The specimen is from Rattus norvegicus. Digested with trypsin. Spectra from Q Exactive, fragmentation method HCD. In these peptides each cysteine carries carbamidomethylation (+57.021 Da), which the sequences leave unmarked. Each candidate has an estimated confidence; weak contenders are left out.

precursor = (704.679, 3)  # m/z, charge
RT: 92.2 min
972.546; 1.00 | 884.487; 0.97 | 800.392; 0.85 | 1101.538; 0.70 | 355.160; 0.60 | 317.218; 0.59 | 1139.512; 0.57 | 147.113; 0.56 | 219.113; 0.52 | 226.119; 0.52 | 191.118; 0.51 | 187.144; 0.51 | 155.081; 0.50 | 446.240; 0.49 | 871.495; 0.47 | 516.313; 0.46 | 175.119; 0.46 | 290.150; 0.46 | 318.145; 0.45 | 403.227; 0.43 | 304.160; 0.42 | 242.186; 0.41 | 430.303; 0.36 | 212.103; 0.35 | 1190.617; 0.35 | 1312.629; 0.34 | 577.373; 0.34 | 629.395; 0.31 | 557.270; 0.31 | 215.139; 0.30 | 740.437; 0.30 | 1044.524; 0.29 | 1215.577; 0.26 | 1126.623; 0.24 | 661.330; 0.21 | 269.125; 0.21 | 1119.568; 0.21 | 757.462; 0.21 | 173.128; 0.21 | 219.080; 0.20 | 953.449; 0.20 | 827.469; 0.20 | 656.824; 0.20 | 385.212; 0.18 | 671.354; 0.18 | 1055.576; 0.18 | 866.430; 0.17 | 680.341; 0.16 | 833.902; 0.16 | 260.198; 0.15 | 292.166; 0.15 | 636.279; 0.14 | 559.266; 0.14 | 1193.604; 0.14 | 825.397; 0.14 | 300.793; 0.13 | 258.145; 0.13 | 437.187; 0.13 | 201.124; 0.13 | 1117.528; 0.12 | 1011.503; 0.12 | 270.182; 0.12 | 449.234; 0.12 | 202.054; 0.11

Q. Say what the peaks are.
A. 147.11 y1, 260.20 y2, 317.22 y3, 430.30 y4, 577.37 y5, 740.44 y6, 827.47 y7, 884.49 y8, 1044.52 y9, 1101.54 y10, 1215.58 y11, 1312.63 y12, 656.82 y12 2+, 833.90 y15 2+, 155.08 b2, 318.15 b3, 446.24 b4, 671.35 b6, 800.39 b7, 449.23 b8 2+, 1011.50 b9, 242.19 y2-H2O, 825.40 y15-NH3 2+, 290.15 a3, 212.10 internal PN, 226.12 internal PQ, 269.13 internal PNG, 292.17 internal YK, 355.16 internal PQE

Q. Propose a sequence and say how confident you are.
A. PGYKPQEPNGCGSYFLGIK (99%)